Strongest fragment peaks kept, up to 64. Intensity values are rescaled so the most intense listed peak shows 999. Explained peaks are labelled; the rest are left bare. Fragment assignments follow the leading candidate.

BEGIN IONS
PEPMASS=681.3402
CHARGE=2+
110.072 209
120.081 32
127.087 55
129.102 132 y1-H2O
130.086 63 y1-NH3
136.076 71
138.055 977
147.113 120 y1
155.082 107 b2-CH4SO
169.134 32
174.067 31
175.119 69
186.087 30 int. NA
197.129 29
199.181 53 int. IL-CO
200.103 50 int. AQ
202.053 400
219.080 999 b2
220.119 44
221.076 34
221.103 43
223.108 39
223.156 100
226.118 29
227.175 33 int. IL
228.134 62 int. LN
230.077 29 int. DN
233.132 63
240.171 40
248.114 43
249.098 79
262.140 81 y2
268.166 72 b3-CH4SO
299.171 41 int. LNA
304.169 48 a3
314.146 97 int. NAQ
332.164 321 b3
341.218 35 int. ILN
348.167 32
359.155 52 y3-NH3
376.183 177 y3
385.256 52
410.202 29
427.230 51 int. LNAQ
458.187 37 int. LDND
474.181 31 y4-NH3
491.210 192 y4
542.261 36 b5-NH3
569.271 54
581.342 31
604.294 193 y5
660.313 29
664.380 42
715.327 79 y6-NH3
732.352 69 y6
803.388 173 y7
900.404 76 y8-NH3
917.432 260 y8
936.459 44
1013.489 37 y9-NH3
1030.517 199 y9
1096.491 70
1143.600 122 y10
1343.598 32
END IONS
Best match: AM[+15.9949]ILNAQLDNDK, secure
Modifications: oxidation on M2; Molecular formula: C56H96N16O21S; Mass error: +0.1 ppm; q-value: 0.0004; Neutral mass: 1360.666 Da; Residues whose order the peaks leave open: A1-M2

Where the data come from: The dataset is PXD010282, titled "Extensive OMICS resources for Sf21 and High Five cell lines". The study's record names Spodoptera frugiperda and Trichoplusia ni. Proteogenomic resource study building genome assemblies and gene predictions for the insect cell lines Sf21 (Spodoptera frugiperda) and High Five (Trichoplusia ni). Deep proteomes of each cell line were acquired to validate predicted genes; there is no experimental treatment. Conditions of this sample: strain: Sf21; material: cells; extract: tryptic peptides, high pH reversed-phase prefractionated; method: MaxQuant Andromeda peak list, HCD FTMS. Proteolysis was carried out with trypsin. Note that fragments of known charge are reported as if singly charged.